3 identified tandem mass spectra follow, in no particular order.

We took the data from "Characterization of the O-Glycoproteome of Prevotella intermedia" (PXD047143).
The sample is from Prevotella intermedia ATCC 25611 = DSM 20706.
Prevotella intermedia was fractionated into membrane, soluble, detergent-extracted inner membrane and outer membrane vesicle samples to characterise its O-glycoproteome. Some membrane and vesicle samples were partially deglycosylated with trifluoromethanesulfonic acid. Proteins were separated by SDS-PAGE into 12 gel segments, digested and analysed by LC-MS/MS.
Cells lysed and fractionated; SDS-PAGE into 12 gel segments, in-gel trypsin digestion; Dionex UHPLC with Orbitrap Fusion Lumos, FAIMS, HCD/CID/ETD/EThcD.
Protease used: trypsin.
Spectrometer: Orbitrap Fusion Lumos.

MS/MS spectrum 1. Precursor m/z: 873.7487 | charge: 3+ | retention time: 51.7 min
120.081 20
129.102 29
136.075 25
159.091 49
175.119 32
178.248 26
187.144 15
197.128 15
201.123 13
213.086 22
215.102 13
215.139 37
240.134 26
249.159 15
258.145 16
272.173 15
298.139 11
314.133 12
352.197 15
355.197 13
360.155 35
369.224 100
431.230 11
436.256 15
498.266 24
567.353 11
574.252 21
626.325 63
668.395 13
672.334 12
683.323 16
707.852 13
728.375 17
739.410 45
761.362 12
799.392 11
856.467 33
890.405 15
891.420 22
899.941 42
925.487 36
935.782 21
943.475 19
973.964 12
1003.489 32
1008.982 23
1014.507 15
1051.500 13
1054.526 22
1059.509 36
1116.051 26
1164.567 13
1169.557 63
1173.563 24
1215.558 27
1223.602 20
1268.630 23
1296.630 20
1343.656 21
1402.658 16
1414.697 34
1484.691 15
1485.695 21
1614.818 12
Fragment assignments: y1 = 175.119, y2 = 272.173, y3 = 369.224, y4 = 498.266, y5 = 626.325, y6 = 739.410, y7 = 925.487, y8 = 1054.526, y9 = 1169.557, y10 = 1268.630, y12 = 1484.691, b6 = 761.362, b7 = 890.405, b8 = 1003.489, y3-NH3 = 352.197, int(VME) = 360.155, imm(W) = 159.091, y12 iso1 = 1485.695
Candidates:
1. WTDKVMELMDTVDEWIQEPPR with an M+1 precursor 90%

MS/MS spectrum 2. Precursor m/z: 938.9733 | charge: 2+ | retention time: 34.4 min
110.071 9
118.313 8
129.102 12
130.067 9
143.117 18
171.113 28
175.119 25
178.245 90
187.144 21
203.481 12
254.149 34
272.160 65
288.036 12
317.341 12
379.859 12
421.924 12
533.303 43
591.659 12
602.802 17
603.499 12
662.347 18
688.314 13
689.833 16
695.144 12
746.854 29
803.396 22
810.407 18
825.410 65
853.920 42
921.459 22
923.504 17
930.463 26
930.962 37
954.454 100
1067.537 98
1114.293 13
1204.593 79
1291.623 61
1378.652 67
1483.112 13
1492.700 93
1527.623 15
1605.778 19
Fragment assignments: y1 = 175.119, y4 = 533.303, y5 = 662.347, y6 = 825.410, y7 = 954.454, y8 = 1067.537, y9 = 1204.593, y9^2+ = 602.802, y10 = 1291.623, y11 = 1378.652, y11^2+ = 689.833, y12 = 1492.700, y12^2+ = 746.854, y13 = 1605.778, y13^2+ = 803.396, y14^2+ = 853.920, b2 = 171.113, b3 = 272.160, b8 = 810.407, b3-H2O = 254.149, a2 = 143.117, parent-NH3^2+ = 930.463, imm(H) = 110.071, parent-NH3^2+ iso1 = 930.962
Candidates:
1. GITINSSHIEYETEKR 99%

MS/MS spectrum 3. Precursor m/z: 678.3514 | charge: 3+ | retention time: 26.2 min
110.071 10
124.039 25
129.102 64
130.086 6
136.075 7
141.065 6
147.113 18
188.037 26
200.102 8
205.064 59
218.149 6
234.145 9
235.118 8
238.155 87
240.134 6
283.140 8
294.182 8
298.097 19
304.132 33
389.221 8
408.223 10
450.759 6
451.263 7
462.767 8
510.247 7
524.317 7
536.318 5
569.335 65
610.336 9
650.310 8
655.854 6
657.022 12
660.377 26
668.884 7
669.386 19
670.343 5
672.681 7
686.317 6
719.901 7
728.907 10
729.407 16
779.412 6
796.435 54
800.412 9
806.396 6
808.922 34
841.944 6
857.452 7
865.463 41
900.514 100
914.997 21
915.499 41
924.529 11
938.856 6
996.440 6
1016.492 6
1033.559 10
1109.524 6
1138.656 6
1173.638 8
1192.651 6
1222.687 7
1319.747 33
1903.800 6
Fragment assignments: y1 = 147.113, y2 = 294.182, y3 = 408.223, y4 = 536.318, y6 = 796.435, y7 = 924.529, y7^2+ = 462.767, y10 = 1222.687, y11 = 1319.747, y11^2+ = 660.377, y12^2+ = 728.907, y13^2+ = 808.922, y14^2+ = 865.463, y15^2+ = 914.997, y15^3+ = 610.336, b2 = 205.064, b3 = 304.132, b9 = 996.440, b10 = 1109.524, y1-H2O = 129.102, y1-NH3 = 130.086, y6-NH3 = 779.412, y13-NH3^2+ = 800.412, b2-CH4SO = 141.065, b3-CH4SO = 240.134, b6-CH4SO = 650.310, parent-CH4SO^3+ = 657.022, parent-NH3^3+ = 672.681, int(PGQ) = 283.140, int(KPY) = 389.221, int(VLC[+57.0215]H) = 510.247, int(PGQIK) = 524.317, imm(H) = 110.071, imm(Y) = 136.075, y12^2+ iso1 = 729.407, y15^2+ iso1 = 915.499
Candidates:
1. GM[+15.9949]VLC[+57.0215]HPGQIKPYKNFK 99%